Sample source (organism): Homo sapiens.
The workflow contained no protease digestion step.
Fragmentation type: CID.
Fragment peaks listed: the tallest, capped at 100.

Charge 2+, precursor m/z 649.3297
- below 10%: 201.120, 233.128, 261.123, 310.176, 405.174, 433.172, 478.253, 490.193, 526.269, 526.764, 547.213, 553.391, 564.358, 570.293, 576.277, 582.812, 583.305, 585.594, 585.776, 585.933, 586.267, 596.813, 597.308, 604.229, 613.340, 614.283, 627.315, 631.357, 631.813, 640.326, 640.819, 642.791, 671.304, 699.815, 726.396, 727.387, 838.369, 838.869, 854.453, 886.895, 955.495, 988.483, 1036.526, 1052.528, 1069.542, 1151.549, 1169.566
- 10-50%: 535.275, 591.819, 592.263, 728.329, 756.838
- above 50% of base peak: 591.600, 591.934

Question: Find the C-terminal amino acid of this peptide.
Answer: That is lysine (K).

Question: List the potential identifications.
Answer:
#1 DLNTQRPYYK | 99%

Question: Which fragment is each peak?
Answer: 310.176 = y_2, 478.253 = y_7++, 526.269 = y_8-H2O++, 526.764 = y_8-NH3++, 535.275 = y_8++, 570.293 = y_4, 576.277 = b_9++, 582.812 = y_9-H2O++, 583.305 = y_9-NH3++, 591.819 = y_9++, 640.326 = precursor-H2O++, 640.819 = precursor-NH3++, 726.396 = y_5, 854.453 = y_6, 955.495 = y_7, 988.483 = b_8, 1069.542 = y_8, 1151.549 = b_9